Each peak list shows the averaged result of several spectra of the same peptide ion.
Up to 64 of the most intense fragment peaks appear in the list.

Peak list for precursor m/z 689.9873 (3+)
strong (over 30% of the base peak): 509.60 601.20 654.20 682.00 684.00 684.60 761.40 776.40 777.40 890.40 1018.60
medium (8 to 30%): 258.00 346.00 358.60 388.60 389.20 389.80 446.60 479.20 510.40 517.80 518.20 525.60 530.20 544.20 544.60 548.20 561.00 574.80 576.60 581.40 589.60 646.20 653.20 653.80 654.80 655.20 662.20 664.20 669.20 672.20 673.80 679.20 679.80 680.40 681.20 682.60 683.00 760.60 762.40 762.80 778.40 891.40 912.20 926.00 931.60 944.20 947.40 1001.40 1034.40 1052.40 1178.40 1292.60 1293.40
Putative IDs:
- SPYTVNVGEAC(cam)NPSLC(cam)TAK | very high, 99%
Modifications: carbamidomethylation on C11 and carbamidomethylation on C16
Peak assignments:
479.20 y(4)
679.20 y(6)
776.40 y(7)
890.40 y(8)
525.60 y(9)++
654.20 y(12)++
548.20 b(5)
662.20 b(6)
761.40 b(7)
947.40 b(9)
1018.60 b(10)
509.60 b(10)++
1178.40 b(11)
1292.60 b(12)
926.00 b(17)++
530.20 b(5)-H2O
684.00 prec-H2O+++
762.40 b(7) 13C
777.40 y(7) 13C
891.40 y(8) 13C
1293.40 b(12) 13C

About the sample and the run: Derived from Danio rerio. The fragments were produced by CID. Expect fragment mass errors of up to 0.5 m/z.